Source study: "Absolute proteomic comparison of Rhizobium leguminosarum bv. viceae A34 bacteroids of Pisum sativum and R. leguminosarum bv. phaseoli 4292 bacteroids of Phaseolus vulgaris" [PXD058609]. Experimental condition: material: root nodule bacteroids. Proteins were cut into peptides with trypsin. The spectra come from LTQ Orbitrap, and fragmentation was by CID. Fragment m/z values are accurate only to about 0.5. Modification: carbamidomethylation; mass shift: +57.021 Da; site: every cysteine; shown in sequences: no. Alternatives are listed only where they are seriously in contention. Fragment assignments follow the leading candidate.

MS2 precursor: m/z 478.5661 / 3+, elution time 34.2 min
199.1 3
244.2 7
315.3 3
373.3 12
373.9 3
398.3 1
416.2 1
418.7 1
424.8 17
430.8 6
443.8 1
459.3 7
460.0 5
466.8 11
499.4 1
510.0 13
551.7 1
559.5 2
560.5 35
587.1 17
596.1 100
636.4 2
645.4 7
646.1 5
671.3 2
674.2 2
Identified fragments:
* 373.3 = y6^2+
* 459.3 = y8^2+
* 510.0 = y9^2+
* 560.5 = y10^2+
* 596.1 = y11^2+
* 645.4 = y12^2+
* 674.2 = y13^2+
* 244.2 = b3
* 315.3 = b4
* 636.4 = y12-H2O^2+
* 424.8 = y12-H2O^3+
* 587.1 = y11-H2O^2+ or y11-NH3^2+
Best candidate: SGVATTGDGPMRER (very high)
Modified residues: none
Mass error: +2.5 ppm
Explained intensity: 84%
Cleavages seen: 7 of 13
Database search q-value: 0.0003